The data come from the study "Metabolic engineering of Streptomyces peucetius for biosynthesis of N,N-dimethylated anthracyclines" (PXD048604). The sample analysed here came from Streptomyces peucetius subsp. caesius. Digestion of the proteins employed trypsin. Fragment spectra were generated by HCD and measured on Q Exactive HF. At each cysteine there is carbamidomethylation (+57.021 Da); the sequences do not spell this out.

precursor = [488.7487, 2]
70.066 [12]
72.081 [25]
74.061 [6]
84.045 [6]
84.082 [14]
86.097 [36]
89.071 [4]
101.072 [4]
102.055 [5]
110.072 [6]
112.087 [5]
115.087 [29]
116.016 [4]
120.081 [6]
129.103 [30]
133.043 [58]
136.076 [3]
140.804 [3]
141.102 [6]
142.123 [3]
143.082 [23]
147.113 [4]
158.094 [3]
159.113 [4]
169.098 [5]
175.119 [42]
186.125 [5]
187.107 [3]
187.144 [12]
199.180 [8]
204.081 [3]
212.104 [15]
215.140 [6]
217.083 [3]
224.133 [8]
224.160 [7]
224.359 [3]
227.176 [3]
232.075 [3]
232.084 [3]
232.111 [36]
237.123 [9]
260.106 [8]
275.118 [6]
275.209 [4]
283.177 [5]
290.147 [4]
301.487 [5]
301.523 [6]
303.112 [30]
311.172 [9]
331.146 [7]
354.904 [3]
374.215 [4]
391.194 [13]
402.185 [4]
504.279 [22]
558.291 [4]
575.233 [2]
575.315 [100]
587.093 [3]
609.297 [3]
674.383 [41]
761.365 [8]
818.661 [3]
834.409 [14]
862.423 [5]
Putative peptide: AACVALTDR (99%)
Mods: only the fixed ones | Calculated monoisotopic mass: 975.4808 Da | Precursor mass error: +2.1 ppm | Share of listed intensity explained: 69% | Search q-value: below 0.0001 | Measured neutral mass: 975.483 Da
Peaks accounted for: 175.119 is y_1+, 290.147 is y_2+, 391.194 is y_3+, 504.279 is y_4+, 575.315 is y_5+, 674.383 is y_6+, 834.409 is y_7+, 143.082 is b_2+, 303.112 is b_3+, 402.185 is b_4+, 158.094 is y_1-NH3+, 558.291 is y_5-NH3+, 115.087 is a_2+, 275.118 is a_3+, 187.144 is internal LT-CO, 204.081 is internal AC-CO, 215.140 is internal LT, 217.083 is internal TD, 232.075 is internal AC, 232.111 is internal CV-CO, 260.106 is internal CV, 331.146 is internal ACV, 72.081 is V immonium, 74.061 is T immonium, 86.097 is L/I immonium, 112.087 is R-NH3 immonium, 133.043 is C(cam) immonium